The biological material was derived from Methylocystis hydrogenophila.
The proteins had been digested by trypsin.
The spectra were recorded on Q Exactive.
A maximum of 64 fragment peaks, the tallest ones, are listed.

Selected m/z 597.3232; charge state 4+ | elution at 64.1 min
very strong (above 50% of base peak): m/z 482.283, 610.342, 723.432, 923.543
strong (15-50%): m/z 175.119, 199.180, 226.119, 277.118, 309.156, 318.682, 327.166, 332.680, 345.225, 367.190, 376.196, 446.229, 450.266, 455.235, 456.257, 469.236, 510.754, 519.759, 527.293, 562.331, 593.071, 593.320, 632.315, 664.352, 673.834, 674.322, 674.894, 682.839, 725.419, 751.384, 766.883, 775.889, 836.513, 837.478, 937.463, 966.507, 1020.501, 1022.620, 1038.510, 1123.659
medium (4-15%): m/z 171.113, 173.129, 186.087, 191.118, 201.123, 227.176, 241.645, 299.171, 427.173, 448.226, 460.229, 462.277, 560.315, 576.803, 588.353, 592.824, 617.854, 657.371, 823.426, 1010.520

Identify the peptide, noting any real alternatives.
IRGEAHSWTPQTVSLLQHAVR
ID confidence: secure, 99%

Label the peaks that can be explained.
171.113 (int. AV), 173.129 (int. TV-CO), 175.119 (y_1), 199.180 (int. LL-CO), 201.123 (int. TV), 226.119 (int. PQ), 227.176 (int. LL), 241.645 (y_4^2), 309.156 (int. TPQ-H2O), 327.166 (int. TPQ), 332.680 (b_6^2), 345.225 (y_3), 367.190 (b_7-H2O^2), 376.196 (b_7^2), 450.266 (y_12^3), 456.257 (b_4), 460.229 (b_8-H2O^2), 462.277 (y_8^2), 469.236 (b_8^2), 482.283 (y_4), 510.754 (b_9-H2O^2), 519.759 (b_9^2), 527.293 (b_5), 562.331 (y_10^2), 592.824 (prec-H2O^4), 593.071 (prec-NH3^4), 593.320 (y_5-NH3), 610.342 (y_5), 617.854 (y_11-NH3^2), 632.315 (b_11^2), 664.352 (b_6), 673.834 (b_12-H2O^2), 674.322 (b_12-NH3^2), 674.894 (y_12^2), 682.839 (b_12^2), 723.432 (y_6), 725.419 (y_13^2), 751.384 (b_7), 766.883 (b_14-H2O^2), 775.889 (b_14^2), 823.426 (b_15-H2O^2), 836.513 (y_7), 923.543 (y_8), 937.463 (b_8), 1010.520 (a_9), 1020.501 (b_9-H2O), 1022.620 (y_9), 1038.510 (b_9), 1123.659 (y_10)

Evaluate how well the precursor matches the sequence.
Using the theoretical m/z of 597.3239, one obtains an error of -1.2 ppm.